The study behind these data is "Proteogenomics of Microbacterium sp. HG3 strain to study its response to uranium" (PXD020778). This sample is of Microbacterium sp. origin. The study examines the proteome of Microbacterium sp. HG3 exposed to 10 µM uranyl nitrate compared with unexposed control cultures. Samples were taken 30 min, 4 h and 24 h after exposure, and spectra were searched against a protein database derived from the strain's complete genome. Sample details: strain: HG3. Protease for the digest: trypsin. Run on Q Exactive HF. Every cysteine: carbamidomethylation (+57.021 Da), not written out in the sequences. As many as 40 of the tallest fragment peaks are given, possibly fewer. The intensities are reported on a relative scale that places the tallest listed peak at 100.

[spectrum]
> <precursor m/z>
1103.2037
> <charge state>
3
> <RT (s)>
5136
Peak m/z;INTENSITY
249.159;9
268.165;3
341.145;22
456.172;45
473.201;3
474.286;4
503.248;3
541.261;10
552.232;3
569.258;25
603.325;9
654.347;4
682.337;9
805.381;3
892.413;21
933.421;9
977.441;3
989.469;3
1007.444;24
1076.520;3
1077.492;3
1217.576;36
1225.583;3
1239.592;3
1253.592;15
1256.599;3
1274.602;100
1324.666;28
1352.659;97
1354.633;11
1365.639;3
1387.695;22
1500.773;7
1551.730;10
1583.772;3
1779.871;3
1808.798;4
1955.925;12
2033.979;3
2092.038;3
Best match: IYSYGAARGENAVPNEDLIGPIDSSDEWIR, 0.90
Elemental formula: C145H219N39O50
Mass error: +3.0 ppm
Explained intensity: 86%
Cleavages seen: 11 of 29
Identified fragments:
y11	1274.602
b13	1352.659
internal PNED	456.172
y10	1217.576
a13	1324.666
internal PNEDL	569.258
y8	1007.444
internal PNE	341.145
y12	1387.695
y7	892.413
b12	1253.592
y17	1955.925
internal PNEDLI	682.337
y4	603.325
a2	249.159
y13	1500.773
y3	474.286
b19	2033.979
y11-H2O	1256.599
y6	805.381
internal AVP	268.165